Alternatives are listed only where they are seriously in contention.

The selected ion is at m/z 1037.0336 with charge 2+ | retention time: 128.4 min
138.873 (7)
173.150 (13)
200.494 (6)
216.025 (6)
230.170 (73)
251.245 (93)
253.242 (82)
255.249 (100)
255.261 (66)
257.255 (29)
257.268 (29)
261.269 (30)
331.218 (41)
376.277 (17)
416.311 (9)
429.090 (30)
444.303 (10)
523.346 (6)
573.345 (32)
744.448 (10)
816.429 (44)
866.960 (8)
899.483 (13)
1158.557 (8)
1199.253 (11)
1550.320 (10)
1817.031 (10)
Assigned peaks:
376.277  y1
523.346  y2
899.483  y6
1158.557  y9
331.218  b1
444.303  b2
573.345  b3
816.429  b5
416.311  a2
230.170  cleaved tag
Putative peptide: [+229.1629]-TLEQDVSGDTSGMFK[+229.1629], 0.99
Modifications: a TMT 6/10/11-plex tag on the N-terminus and a TMT 6/10/11-plex tag on K15
Formula: C83[13C]8H147N19[15N]2O31S
Mass error: +1.2 ppm
Share of listed intensity explained: 32%
Backbone bonds with an ion: 8 of 14
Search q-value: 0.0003
Neutral mass: 2072.053 Da

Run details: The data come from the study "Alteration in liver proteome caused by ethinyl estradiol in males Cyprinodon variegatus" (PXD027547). Species sampled: Cyprinodon variegatus. Sample details: run type: fraction series; material: liver; sex: male; TMT mix: 5 ethinyl estradiol 100 ng/L pools and 5 solvent control (DMSO) pools; time: 7 days exposure. Proteins were digested with trypsin. The mass spectrometer was LTQ Orbitrap Elite.